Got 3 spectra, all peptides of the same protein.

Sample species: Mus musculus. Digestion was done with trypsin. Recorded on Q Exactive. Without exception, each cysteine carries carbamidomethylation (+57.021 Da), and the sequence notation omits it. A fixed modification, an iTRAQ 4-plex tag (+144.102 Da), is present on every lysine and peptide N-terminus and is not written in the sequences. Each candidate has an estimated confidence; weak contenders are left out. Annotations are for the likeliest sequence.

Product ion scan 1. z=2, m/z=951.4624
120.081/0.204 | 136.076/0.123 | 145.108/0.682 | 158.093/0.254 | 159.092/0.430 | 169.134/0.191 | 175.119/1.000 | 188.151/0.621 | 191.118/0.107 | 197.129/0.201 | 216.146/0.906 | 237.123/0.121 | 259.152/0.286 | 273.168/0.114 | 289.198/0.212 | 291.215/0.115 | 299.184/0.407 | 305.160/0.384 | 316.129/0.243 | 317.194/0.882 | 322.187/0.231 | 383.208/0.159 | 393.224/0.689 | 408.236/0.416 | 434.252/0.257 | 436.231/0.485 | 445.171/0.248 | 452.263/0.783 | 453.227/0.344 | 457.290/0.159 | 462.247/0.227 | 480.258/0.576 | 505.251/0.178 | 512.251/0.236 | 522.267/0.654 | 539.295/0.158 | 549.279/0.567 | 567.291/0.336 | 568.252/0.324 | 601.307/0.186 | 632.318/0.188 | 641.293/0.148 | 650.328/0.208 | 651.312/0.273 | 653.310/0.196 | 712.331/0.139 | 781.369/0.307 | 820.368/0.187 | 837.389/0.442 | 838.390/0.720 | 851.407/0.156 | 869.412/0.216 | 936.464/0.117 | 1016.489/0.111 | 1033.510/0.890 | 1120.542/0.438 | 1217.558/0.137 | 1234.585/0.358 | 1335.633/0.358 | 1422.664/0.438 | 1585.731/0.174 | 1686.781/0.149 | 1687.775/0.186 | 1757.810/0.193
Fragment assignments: 175.119: y1 | 322.187: y2 | 393.224: y3 | 522.267: y4 | 651.312: y5 | 837.389: y6 | 936.464: y7 | 1033.510: y8 | 1120.542: y9 | 1234.585: y10 | 1335.633: y11 | 1422.664: y12 | 1585.731: y13 | 1686.781: y14 | 216.146: b1 | 317.194: b2 | 480.258: b3 | 567.291: b4 | 869.412: b7 | 158.093: y1-NH3 | 305.160: y2-NH3 | 820.368: y6-NH3 | 1016.489: y8-NH3 | 1217.558: y10-NH3 | 299.184: b2-H2O | 462.247: b3-H2O | 549.279: b4-H2O | 650.328: b5-H2O | 851.407: b7-H2O | 188.151: a1 | 289.198: a2 | 452.263: a3 | 539.295: a4 | 169.134: int. PV-CO | 197.129: int. PV | 316.129: int. WE | 383.208: int. PVW | 445.171: int. WEE | 512.251: int. PVWE | 641.293: int. PVWEE | 712.331: int. PVWEEA | 120.081: imm F | 136.076: imm Y | 159.092: imm W | 145.108: whole tag | 1687.775: y14 isotope
Candidate peptides:
1. ATYSTNSPVWEEAFR - firm

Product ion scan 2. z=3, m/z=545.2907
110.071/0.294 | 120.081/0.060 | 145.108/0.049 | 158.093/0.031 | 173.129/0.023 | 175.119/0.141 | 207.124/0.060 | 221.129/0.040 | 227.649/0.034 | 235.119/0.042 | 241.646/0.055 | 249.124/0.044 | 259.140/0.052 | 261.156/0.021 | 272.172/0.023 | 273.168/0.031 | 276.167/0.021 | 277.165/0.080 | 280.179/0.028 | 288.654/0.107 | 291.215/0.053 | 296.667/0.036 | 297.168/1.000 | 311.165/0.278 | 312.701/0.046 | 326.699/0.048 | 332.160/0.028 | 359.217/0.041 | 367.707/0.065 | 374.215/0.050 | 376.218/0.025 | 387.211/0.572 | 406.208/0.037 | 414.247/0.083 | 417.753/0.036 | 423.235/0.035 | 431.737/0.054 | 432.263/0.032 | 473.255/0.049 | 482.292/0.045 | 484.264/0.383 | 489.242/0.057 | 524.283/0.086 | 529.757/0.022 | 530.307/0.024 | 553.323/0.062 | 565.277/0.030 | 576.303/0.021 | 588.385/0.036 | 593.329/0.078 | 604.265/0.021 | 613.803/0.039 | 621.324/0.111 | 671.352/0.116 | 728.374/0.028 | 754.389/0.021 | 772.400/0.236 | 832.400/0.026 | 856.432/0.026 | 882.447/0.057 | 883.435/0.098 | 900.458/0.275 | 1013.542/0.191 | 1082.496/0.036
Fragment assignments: 175.119: y1 | 276.167: y2 | 423.235: y3 | 524.283: y4 | 671.352: y5 | 772.400: y6 | 900.458: y7 | 1013.542: y8 | 273.168: b2 | 387.211: b3 | 484.264: b4 | 621.324: b5 | 311.165: b5(2+) | 367.707: b6(2+) | 431.737: b7(2+) | 158.093: y1-NH3 | 259.140: y2-NH3 | 406.208: y3-NH3 | 754.389: y6-H2O | 882.447: y7-H2O | 883.435: y7-NH3 | 473.255: b8-H2O(2+) | 359.217: a3 | 593.329: a5 | 207.124: int. PH-CO | 221.129: int. TF-CO | 235.119: int. PH | 249.124: int. TF | 110.071: imm H | 120.081: imm F | 145.108: whole tag
Candidate peptides:
1. GANPHLQTFTFTR - firm

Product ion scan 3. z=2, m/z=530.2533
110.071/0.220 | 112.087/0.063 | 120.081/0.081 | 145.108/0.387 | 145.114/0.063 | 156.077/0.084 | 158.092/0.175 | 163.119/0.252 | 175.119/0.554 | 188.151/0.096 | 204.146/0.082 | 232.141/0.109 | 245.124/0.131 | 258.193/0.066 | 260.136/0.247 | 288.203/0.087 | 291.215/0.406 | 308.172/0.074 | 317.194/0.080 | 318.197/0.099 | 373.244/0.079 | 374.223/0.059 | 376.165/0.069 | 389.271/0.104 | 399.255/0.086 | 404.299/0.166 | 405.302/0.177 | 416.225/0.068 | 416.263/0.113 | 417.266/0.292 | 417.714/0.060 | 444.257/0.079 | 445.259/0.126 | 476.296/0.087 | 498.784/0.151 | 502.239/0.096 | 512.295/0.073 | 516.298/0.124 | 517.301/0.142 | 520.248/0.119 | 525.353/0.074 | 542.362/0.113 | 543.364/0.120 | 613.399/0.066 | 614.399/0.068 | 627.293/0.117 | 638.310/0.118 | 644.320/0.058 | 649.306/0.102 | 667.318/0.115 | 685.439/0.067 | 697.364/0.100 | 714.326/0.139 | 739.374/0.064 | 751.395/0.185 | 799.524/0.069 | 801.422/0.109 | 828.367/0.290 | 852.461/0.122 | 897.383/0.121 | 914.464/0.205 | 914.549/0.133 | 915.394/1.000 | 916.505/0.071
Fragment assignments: 175.119: y1 | 627.293: y5 | 714.326: y6 | 828.367: y7 | 232.141: b1 | 520.248: b4 | 667.318: b5 | 158.092: y1-NH3 | 245.124: y2-NH3 | 376.165: y3-NH3 | 502.239: b4-H2O | 649.306: b5-H2O | 204.146: a1 | 112.087: imm R-NH3 | 120.081: imm F | 145.108: whole tag
Candidate peptides:
1. SNSSFMSR - firm

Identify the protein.
Extended synaptotagmin-1 (Esyt1, Q3U7R1).

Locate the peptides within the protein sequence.
GANPHLQTFTFTR (161-173), ATYSTNSPVWEEAFR (506-520), SNSSFMSR (1049-1056).

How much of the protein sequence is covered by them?
36 of 1092 residues; coverage 3%.